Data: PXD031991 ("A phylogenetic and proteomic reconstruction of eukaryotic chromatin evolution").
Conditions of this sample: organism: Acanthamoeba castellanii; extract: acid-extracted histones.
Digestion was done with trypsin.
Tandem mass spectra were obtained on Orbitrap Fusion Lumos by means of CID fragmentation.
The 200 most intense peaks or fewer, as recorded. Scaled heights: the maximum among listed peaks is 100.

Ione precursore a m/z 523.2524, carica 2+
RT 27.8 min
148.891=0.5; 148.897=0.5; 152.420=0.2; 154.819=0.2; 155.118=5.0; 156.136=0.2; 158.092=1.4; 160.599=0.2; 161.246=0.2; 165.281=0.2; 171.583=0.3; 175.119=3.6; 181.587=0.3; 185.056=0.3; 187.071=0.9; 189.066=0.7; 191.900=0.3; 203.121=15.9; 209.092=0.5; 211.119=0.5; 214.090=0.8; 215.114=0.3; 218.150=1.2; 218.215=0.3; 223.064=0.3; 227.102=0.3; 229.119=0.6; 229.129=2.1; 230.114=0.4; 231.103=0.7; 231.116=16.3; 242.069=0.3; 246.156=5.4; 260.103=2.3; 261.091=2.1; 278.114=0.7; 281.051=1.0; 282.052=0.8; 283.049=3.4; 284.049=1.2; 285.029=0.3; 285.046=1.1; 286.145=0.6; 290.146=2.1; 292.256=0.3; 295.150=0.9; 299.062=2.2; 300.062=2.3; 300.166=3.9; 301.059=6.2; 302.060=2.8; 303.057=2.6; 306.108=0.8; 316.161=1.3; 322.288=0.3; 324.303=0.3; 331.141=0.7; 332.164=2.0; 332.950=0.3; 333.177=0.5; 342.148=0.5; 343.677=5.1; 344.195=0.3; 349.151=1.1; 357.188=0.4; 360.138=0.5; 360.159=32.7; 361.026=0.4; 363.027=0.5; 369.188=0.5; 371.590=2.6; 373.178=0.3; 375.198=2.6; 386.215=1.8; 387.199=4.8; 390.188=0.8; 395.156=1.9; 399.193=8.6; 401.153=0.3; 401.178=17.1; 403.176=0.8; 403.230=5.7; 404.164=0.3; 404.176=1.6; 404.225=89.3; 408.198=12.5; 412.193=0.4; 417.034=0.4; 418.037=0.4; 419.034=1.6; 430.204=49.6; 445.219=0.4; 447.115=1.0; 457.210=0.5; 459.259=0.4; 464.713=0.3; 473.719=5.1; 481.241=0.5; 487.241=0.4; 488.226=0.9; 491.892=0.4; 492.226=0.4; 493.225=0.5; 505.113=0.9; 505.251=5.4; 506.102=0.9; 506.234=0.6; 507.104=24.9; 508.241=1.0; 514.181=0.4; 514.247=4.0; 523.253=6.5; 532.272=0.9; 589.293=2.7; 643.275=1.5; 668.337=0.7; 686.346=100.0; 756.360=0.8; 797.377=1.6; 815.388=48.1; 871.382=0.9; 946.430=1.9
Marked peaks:
- 175.119: y1
- 290.146: y2
- 403.230: y3
- 532.272: y4
- 589.293: y5
- 295.150: y5^2
- 686.346: y6
- 343.677: y6^2
- 815.388: y7
- 408.198: y7^2
- 946.430: y8
- 473.719: y8^2
- 231.116: b2
- 360.159: b3
- 457.210: b4
- 643.275: b6
- 756.360: b7
- 871.382: b8
- 158.092: y1-17
- 286.145: y5-18^2
- 668.337: y6-18
- 797.377: y7-18
- 399.193: y7-18^2
- 464.713: y8-18^2
- 342.148: b3-18
- 203.121: a2
- 332.164: a3
- 514.247: p-18^2
- 523.253: p^2
- 187.071: int GE
- 209.092: int EP-18
- 227.102: int EP
- 229.119: int LD
- 261.091: int ME
Peptide matches:
- VMEPGELDR [confident]
Mods: none | Chemical formula: C43H72N12O16S | Monoisotopic mass: 1044.4910 Da | Share of listed intensity explained: 51% | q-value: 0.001 | Protein match: Large ribosomal subunit protein uL1 (rpl1p, A0A060HL59) | Stretches of unproven order: none